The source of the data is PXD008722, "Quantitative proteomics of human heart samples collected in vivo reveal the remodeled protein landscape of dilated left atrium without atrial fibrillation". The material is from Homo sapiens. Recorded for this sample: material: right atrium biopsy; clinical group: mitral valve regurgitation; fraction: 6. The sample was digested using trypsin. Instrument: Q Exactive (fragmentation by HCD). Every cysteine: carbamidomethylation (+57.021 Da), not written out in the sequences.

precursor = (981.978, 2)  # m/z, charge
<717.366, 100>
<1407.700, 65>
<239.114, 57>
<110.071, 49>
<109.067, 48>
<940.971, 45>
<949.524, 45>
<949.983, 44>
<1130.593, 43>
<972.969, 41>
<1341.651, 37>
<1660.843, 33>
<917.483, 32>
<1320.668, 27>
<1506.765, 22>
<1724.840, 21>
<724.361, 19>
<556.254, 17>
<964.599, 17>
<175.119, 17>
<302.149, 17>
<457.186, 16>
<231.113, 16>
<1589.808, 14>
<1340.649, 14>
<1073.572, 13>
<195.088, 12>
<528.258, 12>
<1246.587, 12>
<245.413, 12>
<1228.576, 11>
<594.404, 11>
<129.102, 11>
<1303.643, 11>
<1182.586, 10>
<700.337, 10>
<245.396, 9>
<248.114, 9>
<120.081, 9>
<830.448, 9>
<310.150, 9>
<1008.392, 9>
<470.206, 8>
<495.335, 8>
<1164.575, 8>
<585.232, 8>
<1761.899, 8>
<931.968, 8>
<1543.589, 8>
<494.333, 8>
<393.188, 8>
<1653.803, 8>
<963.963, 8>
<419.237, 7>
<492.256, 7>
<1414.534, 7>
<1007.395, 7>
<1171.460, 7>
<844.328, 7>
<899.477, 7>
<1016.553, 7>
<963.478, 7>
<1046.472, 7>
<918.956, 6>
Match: HTAM[+15.9949]VSW[+3.9949]GGVSIPNSPFR
Confidence: very likely
Alternatives: nothing close
Elemental formula: C86H131N25O26S; Calculated mass: 1961.9418 Da; Explained intensity: 64%; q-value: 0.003; Protein match: Filamin-A (FLNA, P21333); Neutral mass: 1961.941 Da; Order not fixed by the main ion series: H1-T2, P13-S15, P16-F17
Annotated peaks:
- imm H, 110.07
- imm F, 120.08
- y1, 175.12
- b2, 239.11
- b3, 310.15
- b4-CH4SO, 393.19
- y3, 419.24
- b4, 457.19
- b5-CH4SO, 492.26
- a5, 528.26
- b5, 556.25
- y6-NH3, 700.34
- y6, 717.37
- y7, 830.45
- y8-H2O, 899.48
- y8, 917.48
- precursor-CH4SO^2+, 949.98
- precursor-H2O^2+, 972.97
- y9, 1016.55
- b10, 1046.47
- y10, 1073.57
- y11, 1130.59
- b12-CH4SO, 1182.59
- b12-H2O, 1228.58
- b12, 1246.59
- y12-NH3, 1303.64
- y12, 1320.67
- y13, 1407.70
- y14, 1506.77
- y15-CH4SO, 1589.81
- y15, 1653.80
- y16-CH4SO, 1660.84
- y16, 1724.84
- y17-CH4SO, 1761.90